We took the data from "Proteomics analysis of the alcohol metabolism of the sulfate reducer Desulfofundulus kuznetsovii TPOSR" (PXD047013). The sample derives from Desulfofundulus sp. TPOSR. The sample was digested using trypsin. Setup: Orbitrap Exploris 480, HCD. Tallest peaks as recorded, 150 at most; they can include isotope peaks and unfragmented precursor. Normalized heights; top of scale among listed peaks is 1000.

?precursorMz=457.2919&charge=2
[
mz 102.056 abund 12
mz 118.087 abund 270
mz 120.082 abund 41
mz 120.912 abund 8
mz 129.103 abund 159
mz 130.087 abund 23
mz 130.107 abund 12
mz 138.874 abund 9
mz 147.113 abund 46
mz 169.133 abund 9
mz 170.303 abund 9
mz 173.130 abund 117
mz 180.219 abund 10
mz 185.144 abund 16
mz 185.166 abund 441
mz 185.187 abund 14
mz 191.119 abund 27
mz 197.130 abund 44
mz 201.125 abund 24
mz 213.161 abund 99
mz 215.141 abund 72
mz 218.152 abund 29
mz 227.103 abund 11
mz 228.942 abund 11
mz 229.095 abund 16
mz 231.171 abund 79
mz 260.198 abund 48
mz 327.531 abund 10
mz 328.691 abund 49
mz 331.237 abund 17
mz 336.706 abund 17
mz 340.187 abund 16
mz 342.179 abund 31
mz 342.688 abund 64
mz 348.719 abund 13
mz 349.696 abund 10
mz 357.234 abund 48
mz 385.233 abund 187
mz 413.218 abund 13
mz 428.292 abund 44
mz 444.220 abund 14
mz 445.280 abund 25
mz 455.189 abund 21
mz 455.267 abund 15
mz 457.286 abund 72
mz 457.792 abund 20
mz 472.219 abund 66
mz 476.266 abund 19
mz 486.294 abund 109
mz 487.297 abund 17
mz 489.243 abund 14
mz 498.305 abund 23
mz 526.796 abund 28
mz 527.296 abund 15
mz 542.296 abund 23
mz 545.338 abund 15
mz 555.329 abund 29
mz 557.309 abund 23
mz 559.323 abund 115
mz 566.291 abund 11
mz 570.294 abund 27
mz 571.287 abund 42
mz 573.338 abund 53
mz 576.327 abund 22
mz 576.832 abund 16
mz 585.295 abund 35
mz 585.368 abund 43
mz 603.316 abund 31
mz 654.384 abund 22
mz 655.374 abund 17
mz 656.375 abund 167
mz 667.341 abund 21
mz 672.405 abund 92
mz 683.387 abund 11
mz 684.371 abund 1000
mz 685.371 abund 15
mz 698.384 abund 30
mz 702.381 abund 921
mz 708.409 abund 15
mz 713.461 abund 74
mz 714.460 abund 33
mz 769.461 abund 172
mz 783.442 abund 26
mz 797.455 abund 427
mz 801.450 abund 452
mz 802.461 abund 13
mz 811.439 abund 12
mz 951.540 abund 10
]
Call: SLKVPELK
Probability: 0.55
Lower-ranked matches: something else (0.45)
Peak identities: {"102.056": "immonium E", "129.103": "y1-H2O+", "130.087": "y1-NH3+", "130.107": "y1-H2O+ isotope", "147.113": "y1+", "173.130": "a2+", "201.125": "b2+", "260.198": "y2+", "348.719": "y6-NH3++", "357.234": "y6++", "428.292": "b4+", "486.294": "y4+", "487.297": "y4+ isotope", "585.368": "y5+", "654.384": "b6+", "713.461": "y6+", "714.460": "y6+ isotope"}